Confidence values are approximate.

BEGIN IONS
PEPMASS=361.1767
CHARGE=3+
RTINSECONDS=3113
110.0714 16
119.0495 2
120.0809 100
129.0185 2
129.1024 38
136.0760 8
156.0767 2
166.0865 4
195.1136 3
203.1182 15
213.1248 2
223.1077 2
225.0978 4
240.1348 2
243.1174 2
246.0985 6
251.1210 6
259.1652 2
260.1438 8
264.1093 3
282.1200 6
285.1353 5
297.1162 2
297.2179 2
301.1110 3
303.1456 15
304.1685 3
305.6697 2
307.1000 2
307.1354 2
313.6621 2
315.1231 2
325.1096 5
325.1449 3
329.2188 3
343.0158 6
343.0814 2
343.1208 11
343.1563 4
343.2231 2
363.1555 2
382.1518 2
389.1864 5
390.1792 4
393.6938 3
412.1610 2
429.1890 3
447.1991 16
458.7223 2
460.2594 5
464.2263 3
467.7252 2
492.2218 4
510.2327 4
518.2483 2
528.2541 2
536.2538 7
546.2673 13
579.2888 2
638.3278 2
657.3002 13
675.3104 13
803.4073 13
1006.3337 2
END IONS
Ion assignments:
m/z 110.07: H immonium
m/z 120.08: F immonium
m/z 166.09: y(1)
m/z 225.10: internal SH
m/z 251.12: a(2)
m/z 260.14: internal MK
m/z 264.11: internal GSH-H2O
m/z 282.12: internal GSH
m/z 285.14: y(2)-H2O
m/z 303.15: y(2)
m/z 389.19: internal MKE
m/z 390.18: y(3)
m/z 393.69: y(7)-NH3++
m/z 429.19: y(4)-H2O
m/z 447.20: y(4)
m/z 458.72: b(8)++
m/z 467.73: y(8)++
m/z 518.25: b(4)-H2O
m/z 528.25: y(5)-H2O
m/z 536.25: b(4)
m/z 546.27: y(5)
m/z 657.30: y(6)-H2O
m/z 675.31: y(6)
m/z 803.41: y(7)
Proposed sequence: FMKEVGSHF - almost certain
Mods: none | Mass error: +1.9 ppm | Cleavages seen: 8 of 8 | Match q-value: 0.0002 | Protein match: Sterol O-acyltransferase 1 (SOAT1, P35610) | Precursor neutral mass: 1080.508 Da | Residues the ladder does not order: none

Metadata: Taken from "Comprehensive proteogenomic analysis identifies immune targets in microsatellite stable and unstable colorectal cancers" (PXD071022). The origin of the sample is Homo sapiens. Recorded for this sample: material: primary tumor tissue (colon); clinical group: colorectal adenocarcinoma; extract: HLA class I peptides (W6/32 immunoprecipitation). Digestion: none; peptides measured without protease treatment. The peptides were measured on Orbitrap Ascend.